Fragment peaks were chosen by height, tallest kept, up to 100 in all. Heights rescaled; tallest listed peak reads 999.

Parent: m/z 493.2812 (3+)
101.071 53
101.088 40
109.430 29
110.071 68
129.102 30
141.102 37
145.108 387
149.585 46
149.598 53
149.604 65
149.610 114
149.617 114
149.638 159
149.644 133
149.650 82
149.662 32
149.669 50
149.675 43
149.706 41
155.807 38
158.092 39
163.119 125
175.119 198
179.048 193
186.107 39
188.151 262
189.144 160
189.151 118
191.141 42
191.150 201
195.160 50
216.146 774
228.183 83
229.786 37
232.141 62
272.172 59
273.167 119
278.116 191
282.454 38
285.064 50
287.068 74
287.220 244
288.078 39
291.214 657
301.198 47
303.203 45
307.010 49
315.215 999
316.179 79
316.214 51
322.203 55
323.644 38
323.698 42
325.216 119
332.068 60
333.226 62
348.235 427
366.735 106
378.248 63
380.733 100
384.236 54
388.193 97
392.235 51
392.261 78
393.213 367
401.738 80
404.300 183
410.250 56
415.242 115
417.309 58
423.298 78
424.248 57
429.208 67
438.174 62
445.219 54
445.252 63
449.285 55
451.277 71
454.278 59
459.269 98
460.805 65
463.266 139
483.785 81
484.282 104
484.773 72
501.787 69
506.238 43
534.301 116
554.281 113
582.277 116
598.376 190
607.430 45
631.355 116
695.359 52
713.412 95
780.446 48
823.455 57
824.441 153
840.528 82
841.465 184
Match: [iTRAQ4plex]-K[iTRAQ4plex]QSQSPADGK[iTRAQ4plex] (0.99)
Elemental formula: C54[13C]9H108N17[15N]3O20; Precursor error: -3.0 ppm; Matched intensity: 20%; Backbone bonds with an ion: 7 of 9; Species: Mus musculus; Measured neutral mass: 1476.822 Da; Order not shown by the fragments: Q2-Q4
Peak labels:
291.21,y1
348.24,y2
463.27,y3
534.30,y4
631.36,y5
316.18,y5++
417.31,b1
380.73,b4++
424.25,b5++
445.25,y3-H2O
415.24,b5-H2O++
101.07,imm Q
145.11,intact tag

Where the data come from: The sample was sourced from Mus musculus. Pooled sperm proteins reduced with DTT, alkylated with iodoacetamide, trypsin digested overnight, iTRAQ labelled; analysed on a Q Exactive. Conditions of this sample: material: sperm; itraq mix: Cmtm4 knockout and wild type. Cleavage enzyme: trypsin. Data acquired on Q Exactive.